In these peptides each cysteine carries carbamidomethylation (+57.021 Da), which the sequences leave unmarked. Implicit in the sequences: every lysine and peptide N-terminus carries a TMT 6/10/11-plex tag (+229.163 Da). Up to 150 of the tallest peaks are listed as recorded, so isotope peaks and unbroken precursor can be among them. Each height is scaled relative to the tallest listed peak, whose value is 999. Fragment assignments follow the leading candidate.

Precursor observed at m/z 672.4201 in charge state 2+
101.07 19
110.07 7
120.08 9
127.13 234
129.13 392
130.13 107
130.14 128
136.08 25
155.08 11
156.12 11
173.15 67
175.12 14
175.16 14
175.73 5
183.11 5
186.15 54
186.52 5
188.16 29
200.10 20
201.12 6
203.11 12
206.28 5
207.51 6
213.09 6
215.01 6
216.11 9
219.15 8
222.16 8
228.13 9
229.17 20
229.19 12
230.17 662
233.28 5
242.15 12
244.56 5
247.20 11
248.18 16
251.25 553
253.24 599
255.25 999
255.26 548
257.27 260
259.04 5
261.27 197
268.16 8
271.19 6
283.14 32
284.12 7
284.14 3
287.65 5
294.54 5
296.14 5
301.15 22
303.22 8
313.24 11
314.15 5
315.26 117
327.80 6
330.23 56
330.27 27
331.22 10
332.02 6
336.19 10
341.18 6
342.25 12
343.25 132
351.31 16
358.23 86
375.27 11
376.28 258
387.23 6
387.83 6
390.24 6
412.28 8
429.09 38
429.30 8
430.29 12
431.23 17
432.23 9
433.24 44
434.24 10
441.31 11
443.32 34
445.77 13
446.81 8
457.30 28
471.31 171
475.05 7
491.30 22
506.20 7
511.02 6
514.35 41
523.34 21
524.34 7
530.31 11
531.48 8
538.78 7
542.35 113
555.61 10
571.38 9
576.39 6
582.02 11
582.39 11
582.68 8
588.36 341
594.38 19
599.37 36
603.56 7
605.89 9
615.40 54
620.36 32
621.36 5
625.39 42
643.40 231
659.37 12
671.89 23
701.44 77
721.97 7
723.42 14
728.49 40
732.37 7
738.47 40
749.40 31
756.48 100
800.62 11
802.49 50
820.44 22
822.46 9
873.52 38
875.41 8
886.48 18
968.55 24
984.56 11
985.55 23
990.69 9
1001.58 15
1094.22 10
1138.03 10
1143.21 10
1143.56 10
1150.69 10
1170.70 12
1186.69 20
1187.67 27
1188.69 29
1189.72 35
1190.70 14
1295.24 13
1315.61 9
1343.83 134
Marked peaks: 230.17 -> cleaved tag | 129.13 -> reporter | 588.36 -> y(3) | 376.28 -> y(1) | 127.13 -> reporter | 643.40 -> b(4) | 471.31 -> b(2) | 1343.83 -> parent | 343.25 -> b(1) | 130.14 -> reporter | 315.26 -> a(1) | 542.35 -> b(3) | 130.13 -> reporter | 756.48 -> b(5) | 701.44 -> y(4) | 615.40 -> a(4) | 802.49 -> y(5) | 625.39 -> b(4)-H2O | 514.35 -> a(3) | 728.49 -> a(5) | 738.47 -> b(5)-H2O | 873.52 -> y(6) | 443.32 -> a(2) | 283.14 -> internal QAT-H2O | 968.55 -> b(7) | 491.30 -> y(2) | 301.15 -> internal QAT | 101.07 -> Q immonium | 1001.58 -> y(7) | 984.56 -> y(7)-NH3 | 284.14 -> internal QAT-H2O 13C
Proposed sequence: LQATLPDK
Reliability: very high
Calculated monoisotopic mass: 1342.8226 Da | Precursor mass error: +2.3 ppm | Share of listed intensity explained: 44% | Backbone bonds with an ion: 7 of 7 | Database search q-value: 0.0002 | Source protein: Ethanolamine-phosphate phospho-lyase (A0A3Q2GM32) | Location: 22-29
Looks chimeric with: QVYEAFK, 2+, precursor 671.89. Ions: 457.30 -> b(2) | 523.34 -> y(2) | 594.38 -> y(3) | 620.36 -> b(3) | 723.42 -> y(4) | 749.40 -> b(4) | 820.44 -> b(5)

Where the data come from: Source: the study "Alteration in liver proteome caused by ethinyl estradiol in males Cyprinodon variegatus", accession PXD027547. The sample was taken from Cyprinodon variegatus. Experimental condition: run type: fraction series; material: liver; sex: male; TMT mix: 5 ethinyl estradiol 100 ng/L pools and 5 solvent control (DMSO) pools; time: 7 days exposure. The protease used was trypsin. Spectrometer: LTQ Orbitrap Elite.